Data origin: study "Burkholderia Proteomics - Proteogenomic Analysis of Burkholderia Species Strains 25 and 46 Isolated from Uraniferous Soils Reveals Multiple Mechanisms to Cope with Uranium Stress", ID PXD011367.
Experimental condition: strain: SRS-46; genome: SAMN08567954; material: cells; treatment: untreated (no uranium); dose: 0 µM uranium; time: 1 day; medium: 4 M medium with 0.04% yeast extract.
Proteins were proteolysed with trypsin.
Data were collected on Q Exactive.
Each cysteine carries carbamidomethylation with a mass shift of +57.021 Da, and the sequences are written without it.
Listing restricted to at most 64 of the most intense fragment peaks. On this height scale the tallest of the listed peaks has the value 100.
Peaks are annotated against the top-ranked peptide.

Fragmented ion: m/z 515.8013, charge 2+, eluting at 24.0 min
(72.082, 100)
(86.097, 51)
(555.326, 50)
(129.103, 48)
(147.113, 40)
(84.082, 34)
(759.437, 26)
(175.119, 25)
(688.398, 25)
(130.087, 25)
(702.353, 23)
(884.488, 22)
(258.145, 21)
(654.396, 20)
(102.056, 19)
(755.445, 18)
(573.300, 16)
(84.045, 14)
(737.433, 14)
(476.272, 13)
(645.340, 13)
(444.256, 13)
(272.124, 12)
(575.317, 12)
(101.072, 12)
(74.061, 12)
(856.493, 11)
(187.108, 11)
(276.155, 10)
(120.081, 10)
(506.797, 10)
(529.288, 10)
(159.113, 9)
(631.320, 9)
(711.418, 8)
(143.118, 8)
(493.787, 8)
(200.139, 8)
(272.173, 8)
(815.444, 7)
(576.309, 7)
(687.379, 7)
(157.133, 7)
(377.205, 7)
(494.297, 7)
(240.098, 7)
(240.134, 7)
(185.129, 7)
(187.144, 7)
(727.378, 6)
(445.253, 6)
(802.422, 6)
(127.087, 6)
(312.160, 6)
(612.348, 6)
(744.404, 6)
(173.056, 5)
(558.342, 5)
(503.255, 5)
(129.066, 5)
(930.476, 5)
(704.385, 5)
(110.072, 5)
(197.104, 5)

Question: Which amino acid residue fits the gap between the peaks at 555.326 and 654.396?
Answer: It works out to 99.070, which fits valine (V) (residue mass 99.068).

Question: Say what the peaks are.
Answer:
72.082 → immonium V
74.061 → immonium T
84.045 → immonium E-H2O
84.082 → immonium K-NH3
86.097 → immonium L/I
102.056 → immonium E
129.103 → y1-H2O
130.087 → y1-NH3
147.113 → y1
197.104 → b2-NH3
258.145 → y2-H2O
276.155 → y2
377.205 → y3
476.272 → y4
506.797 → precursor-H2O²⁺
555.326 → b5
654.396 → b6
704.385 → y6
737.433 → b7-H2O
755.445 → b7
856.493 → a8
884.488 → b8

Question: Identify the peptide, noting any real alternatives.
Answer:
* GRIIDVTEK - confident, 99%
Further peaks fit a co-eluting peptide: DTIAQEAQR, charge 2, m/z 516.26; its peaks: y1 175.119, y4 503.255, y5 631.320, y6 702.353, y7 815.444